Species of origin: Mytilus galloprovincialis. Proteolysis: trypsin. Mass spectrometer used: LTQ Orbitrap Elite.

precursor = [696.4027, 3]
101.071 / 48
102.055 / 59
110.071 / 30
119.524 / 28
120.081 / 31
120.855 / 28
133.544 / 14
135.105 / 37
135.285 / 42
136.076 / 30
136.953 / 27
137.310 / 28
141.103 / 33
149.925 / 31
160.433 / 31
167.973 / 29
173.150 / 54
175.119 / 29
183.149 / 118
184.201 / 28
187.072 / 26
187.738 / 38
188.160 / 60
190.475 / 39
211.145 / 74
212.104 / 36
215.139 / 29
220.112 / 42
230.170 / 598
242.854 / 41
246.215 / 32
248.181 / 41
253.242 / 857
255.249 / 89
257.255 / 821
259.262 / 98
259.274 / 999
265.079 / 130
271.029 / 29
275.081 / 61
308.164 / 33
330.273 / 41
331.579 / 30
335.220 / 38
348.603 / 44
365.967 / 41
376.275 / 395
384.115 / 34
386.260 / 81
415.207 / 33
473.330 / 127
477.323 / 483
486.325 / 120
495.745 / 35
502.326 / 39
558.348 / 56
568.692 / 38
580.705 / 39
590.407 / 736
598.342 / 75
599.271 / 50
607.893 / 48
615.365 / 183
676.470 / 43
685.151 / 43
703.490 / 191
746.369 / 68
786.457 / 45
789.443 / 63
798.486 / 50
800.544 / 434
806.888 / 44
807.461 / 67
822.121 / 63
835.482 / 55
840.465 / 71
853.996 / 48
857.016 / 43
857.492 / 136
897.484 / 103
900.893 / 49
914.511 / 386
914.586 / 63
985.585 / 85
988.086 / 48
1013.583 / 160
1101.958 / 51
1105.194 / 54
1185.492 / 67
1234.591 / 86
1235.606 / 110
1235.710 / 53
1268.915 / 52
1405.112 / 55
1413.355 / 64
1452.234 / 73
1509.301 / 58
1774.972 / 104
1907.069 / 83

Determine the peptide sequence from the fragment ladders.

Precursor at m/z 696.4027 and 3+, hence neutral mass 2086.186 Da.

y series, C-terminal end first, starting from the mass of water plus a proton (19.018):
y1 376.275: +357.257 = K(+229.16)
y2 477.323: +101.048 = T
y3 590.407: +113.084 = L/I
y4 703.490: +113.083 = L/I
y5 800.544: +97.054 = P
y6 914.586: +114.042 = N
Between the last y ion and the whole peptide (MH+): 1172.61 = unidentified residues

From a start of one proton (1.007), the b ions read from the N-terminal end:
b2 486.325: +485.318 = perhaps K(+229.16) + Q (order unknown)
b3 615.365: +129.040 = E
b5 857.492: +242.127 = perhaps E + L/I (order unknown)
b6 914.511: +57.019 = G
b7 1013.583: +99.072 = V

Joining the ladders at b 1013.583 and y 914.586: 160.03 = C(+57.02)

Partial sequence: (485.318 Da)E(242.127 Da)GVC[Carbamidomethyl]NPLLTK[TMT6plex]. Read L as L or I.

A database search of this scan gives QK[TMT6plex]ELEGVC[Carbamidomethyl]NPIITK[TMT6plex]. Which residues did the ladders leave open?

485.318 Da is QK[TMT6plex], whose residues add up to 485.316.
242.127 Da is LE, whose residues add up to 242.127.
Peptide mass: 2086.186 Da (calculated).

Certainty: confident
Fragment assignments:
* 101.071 = a1
* 102.055 = Imm-E
* 230.170 = whole tag
* 376.275 = y1
* 477.323 = y2
* 486.325 = b2
* 590.407 = y3
* 598.342 = b3-NH3
* 615.365 = b3
* 703.490 = y4
* 800.544 = y5
* 840.465 = b5-NH3
* 857.492 = b5
* 897.484 = b6-NH3
* 914.511 = b6
* 914.586 = y6
* 985.585 = a7
* 1013.583 = b7